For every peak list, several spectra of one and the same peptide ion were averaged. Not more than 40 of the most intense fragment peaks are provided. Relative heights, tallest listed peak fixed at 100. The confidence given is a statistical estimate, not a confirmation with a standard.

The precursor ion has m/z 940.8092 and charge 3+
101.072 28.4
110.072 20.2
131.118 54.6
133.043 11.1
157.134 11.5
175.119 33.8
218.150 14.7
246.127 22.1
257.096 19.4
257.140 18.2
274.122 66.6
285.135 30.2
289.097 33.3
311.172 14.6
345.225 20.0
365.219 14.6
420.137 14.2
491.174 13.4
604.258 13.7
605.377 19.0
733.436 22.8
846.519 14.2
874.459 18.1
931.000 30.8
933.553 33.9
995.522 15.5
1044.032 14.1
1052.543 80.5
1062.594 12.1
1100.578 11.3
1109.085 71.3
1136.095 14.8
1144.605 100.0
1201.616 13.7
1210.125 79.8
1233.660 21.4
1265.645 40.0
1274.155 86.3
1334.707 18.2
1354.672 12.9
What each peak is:
* 175.12 = y(1)
* 345.23 = y(3)
* 605.38 = y(5)
* 733.44 = y(6)
* 846.52 = y(7)
* 933.55 = y(8)
* 1062.59 = y(9)
* 1233.66 = y(11)
* 1334.71 = y(12)
* 874.46 = y(15)^2+
* 931.00 = y(16)^2+
* 995.52 = y(17)^2+
* 1052.54 = y(18)^2+
* 1109.09 = y(19)^2+
* 1144.61 = y(20)^2+
* 1210.13 = y(21)^2+
* 274.12 = b(2)
* 604.26 = b(5)
* 1044.03 = y(18)-NH3^2+
* 1100.58 = y(19)-NH3^2+
* 1136.10 = y(20)-NH3^2+
* 1201.62 = y(21)-NH3^2+
* 246.13 = a(2)
* 289.10 = C[Carbamidomethyl]Q internal
* 420.14 = C[Carbamidomethyl]QM internal
* 491.17 = C[Carbamidomethyl]QMA internal
* 101.07 = Imm-Q
* 133.04 = Imm-C(cam)
Peptide candidates:
1. LC[Carbamidomethyl]QMAINELRQETGNESLQFIAVR 99%
Molecular formula: C119H198N36O39S2 | Order not fixed by the main ion series: L1-C2, R10-E12, G14-N15, F20-I21, A22-V23

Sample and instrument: Sample: Escherichia coli. MS2 fragmentation method: HCD.